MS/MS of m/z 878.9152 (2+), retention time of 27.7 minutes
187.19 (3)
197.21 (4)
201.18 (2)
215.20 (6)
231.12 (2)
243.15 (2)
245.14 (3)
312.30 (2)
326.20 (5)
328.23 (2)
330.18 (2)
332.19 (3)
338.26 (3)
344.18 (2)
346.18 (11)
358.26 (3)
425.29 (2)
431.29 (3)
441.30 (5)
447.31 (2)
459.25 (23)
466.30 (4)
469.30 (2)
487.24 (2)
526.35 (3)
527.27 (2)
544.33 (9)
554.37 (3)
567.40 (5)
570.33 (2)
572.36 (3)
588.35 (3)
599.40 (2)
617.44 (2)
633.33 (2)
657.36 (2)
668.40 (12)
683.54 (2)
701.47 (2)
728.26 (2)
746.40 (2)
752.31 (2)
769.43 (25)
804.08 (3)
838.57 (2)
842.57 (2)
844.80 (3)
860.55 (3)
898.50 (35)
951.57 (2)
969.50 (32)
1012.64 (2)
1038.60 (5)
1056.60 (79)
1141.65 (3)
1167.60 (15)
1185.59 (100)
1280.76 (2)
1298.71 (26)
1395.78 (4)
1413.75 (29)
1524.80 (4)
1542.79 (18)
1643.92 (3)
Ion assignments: y2 338.26 | y3 466.30 | y4 567.40 | y5 668.40 | y6 769.43 | y7 898.50 | y8 969.50 | y9 1056.60 | y10 1185.59 | y11 1298.71 | y12 1413.75 | y13 1542.79 | y14 1643.92 | b2 215.20 | b4 459.25 | b5 572.36 | y9-H2O 1038.60 | y10-H2O 1167.60 | y12-H2O 1395.78 | y13-H2O 1524.80 | b2-H2O 197.21 | b3-H2O 326.20 | b4-H2O 441.30 | b5-H2O 554.37 | a2 187.19 | a4 431.29 | a5 544.33
Sequence: LTEDIESAETTTQYR
Confidence in the match: confident, 99%
Modifications: none
Formula: C73H117N19O31
Calculated mass: 1755.8163 Da
Stretches of unproven order: Y14-R15

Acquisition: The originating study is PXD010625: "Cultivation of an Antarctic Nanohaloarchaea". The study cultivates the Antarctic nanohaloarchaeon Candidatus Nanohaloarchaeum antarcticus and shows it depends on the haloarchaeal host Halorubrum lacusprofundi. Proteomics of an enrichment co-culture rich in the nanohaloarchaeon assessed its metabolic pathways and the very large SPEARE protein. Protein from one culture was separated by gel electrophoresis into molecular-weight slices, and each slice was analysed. The sample: run type: fraction series; organism: Candidatus Nanohaloarchaeum antarcticus with Halorubrum lacusprofundi (enrichment co-culture); material: cells (whole cell protein extract); extract: SDS-PAGE gel slice, in-gel trypsin digest; fraction: gel slice 175-315 kDa. Protein digestion was performed with trypsin. Data acquired on Orbitrap Fusion Lumos. Low-resolution MS/MS; allow 0.5 m/z on fragment masses.